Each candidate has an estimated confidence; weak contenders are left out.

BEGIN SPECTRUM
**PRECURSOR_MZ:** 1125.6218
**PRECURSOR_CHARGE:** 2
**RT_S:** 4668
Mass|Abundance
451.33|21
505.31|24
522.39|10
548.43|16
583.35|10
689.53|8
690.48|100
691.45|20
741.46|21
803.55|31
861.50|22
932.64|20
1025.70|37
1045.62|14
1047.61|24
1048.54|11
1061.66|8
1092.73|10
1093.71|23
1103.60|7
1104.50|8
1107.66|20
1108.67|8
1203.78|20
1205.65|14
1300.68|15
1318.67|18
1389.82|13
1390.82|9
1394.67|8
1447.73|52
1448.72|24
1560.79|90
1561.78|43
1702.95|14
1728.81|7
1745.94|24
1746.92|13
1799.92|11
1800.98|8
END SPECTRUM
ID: [+304.2071]-AEPMQWASLELPAAK[+304.2071]
Assignment confidence: 99%
Monoisotopic mass: 2249.2375 Da
Error: -3.8 ppm
Share of listed intensity explained: 76%
Backbone bonds with an ion: 9 of 14
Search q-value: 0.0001
Source protein: Cysteine and histidine-rich domain-containing protein 1 (CHORDC1, Q9UHD1)
Position in protein: 307-321
Precursor neutral mass: 2249.229 Da
Residues the ladder does not order: A1-E2, P3-Q5, A7-S8, P12-A13
Fragment assignments: 451.33: y(1), 522.39: y(2), 690.48: y(4), 803.55: y(5), 932.64: y(6), 1045.62: y(7), 1203.78: y(9), 1389.82: y(10), 1745.94: y(13), 505.31: b(2), 861.50: b(5), 1047.61: b(6), 1205.65: b(8), 1318.67: b(9), 1447.73: b(10), 1560.79: b(11), 1799.92: b(14), 1300.68: b(9)-H2O, 691.45: y(4) iso1, 1048.54: b(6) iso1, 1390.82: y(10) iso1, 1448.72: b(10) iso1, 1561.78: b(11) iso1, 1746.92: y(13) iso1, 1800.98: b(14) iso1

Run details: Species sampled: Homo sapiens. The sample: strain: HEK293T; material: cultured cells; extract: AHA-labelled newly synthesized proteins, streptavidin enrichment. The digestion used trypsin. The fragmentation method was CID, and the measurements were made on Orbitrap Fusion Lumos. Fragment masses are of low resolution, good to about 0.5 m/z.